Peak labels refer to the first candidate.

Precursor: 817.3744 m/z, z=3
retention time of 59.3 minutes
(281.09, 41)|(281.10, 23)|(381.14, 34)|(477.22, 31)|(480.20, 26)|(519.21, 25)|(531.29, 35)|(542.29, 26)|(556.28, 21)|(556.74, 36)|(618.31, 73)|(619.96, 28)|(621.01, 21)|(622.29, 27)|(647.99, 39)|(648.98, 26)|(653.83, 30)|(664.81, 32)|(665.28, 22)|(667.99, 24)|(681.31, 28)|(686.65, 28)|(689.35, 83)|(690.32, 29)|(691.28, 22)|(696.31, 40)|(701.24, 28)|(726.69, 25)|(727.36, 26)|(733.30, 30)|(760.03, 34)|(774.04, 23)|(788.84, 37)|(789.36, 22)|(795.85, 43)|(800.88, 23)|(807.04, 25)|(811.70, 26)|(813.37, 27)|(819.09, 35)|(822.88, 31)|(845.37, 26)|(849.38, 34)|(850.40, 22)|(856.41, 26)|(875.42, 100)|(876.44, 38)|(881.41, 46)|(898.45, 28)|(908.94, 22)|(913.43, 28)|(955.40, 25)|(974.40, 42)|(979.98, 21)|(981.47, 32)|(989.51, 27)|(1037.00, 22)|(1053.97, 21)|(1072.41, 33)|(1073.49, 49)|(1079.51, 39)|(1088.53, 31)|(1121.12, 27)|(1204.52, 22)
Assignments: {"531.29": "y4", "618.31": "y5", "689.35": "y6", "875.42": "y7", "881.41": "b14 2+", "681.31": "y11-NH3 2+", "955.40": "b8-H2O", "811.70": "precursor-NH3 3+"}
Peptide: ELHSEFTEVM(ox)NEIWASDQIR
P(correct): 60%
Close rivals: something else 40%
Measured neutral mass: 2449.101 Da

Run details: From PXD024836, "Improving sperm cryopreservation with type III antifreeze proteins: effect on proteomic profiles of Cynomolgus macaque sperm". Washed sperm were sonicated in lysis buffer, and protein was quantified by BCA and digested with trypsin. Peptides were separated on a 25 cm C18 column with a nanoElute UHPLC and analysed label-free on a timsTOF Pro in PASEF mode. Sample conditions: organism: Macaca fascicularis; material: sperm. The peptides result from digestion with trypsin. Note that the instrument was timsTOF Pro.